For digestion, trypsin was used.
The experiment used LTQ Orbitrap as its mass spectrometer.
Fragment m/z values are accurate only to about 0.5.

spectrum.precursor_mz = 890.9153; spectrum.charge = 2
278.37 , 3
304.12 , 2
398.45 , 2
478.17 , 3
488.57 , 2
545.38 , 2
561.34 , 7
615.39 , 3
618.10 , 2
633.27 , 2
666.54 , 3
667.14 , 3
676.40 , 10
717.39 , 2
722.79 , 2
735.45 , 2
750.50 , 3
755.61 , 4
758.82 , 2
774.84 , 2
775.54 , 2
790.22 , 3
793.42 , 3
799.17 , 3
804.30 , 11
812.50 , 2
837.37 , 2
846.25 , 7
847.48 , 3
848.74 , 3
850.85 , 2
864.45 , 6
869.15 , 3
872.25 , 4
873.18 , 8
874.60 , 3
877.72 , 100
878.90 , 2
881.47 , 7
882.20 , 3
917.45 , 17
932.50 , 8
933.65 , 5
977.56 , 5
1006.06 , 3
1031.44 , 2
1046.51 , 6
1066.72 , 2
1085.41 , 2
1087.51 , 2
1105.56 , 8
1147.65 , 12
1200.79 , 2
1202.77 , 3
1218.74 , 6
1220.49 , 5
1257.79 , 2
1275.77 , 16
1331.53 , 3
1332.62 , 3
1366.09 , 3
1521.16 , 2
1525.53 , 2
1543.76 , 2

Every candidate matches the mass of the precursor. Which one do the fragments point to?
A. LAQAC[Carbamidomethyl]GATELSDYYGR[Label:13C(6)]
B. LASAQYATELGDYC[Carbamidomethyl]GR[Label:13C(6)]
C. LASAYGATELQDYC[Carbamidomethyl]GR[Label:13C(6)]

C: LASAYGATELQDYC[Carbamidomethyl]GR[Label:13C(6)].

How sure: 0.99
Marked peaks: 917.45 [y7], 1275.77 [y11], 1147.65 [y9], 804.30 [y6], 676.40 [y5], 1105.56 [b11], 561.34 [y4], 1046.51 [y8], 864.45 [b9], 1218.74 [y10], 977.56 [b10], 1220.49 [b12], 755.61 [y13++], 1202.77 [b12-H2O], 545.38 [b6-H2O], 1543.76 [b14], 717.39 [b8-H2O], 735.45 [b8], 1087.51 [b11-H2O]